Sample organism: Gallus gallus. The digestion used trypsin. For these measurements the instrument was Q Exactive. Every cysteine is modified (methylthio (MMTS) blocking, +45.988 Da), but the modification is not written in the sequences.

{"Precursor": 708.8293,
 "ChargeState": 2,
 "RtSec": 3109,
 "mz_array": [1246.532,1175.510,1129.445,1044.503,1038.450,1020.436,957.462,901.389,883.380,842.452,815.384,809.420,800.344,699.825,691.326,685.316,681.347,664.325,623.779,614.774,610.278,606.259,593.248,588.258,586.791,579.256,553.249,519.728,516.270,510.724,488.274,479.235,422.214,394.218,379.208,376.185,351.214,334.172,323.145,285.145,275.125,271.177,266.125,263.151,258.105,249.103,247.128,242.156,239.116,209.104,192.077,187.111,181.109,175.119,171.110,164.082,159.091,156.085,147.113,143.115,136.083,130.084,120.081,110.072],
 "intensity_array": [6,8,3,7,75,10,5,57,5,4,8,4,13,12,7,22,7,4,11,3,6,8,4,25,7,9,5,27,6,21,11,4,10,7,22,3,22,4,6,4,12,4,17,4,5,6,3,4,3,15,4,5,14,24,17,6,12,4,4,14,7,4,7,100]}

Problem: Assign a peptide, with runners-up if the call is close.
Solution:
1. AVAHHTDCTFIR, 99%

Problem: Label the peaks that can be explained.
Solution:
110.07 → immonium H
1038.45 → y(8)+
901.39 → y(7)+
519.73 → y(8)++
588.26 → y(9)++
175.12 → y(1)+
351.21 → a(4)+
379.21 → b(4)+
685.32 → y(5)+
510.72 → y(8)-H2O++
171.11 → b(2)+
209.10 → int AH
181.11 → int AH-CO
143.12 → a(2)+
800.34 → y(6)+
699.83 → parent-H2O++
275.13 → int HH
623.78 → y(10)++
488.27 → a(5)+
1020.44 → y(8)-H2O+
579.26 → y(9)-H2O++
1175.51 → y(9)+
120.08 → immonium F
516.27 → b(5)+
883.38 → y(7)-H2O+
271.18 → y(2)-NH3+
247.13 → int HH-CO
614.77 → y(10)-H2O++
1129.45 → b(10)+
239.12 → int HT

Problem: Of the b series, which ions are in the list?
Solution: b2, b4, b5 and b10.

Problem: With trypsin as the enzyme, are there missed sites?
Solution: Count: 0.

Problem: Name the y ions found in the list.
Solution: y1, y5, y6, y7, y8, y9 and y10.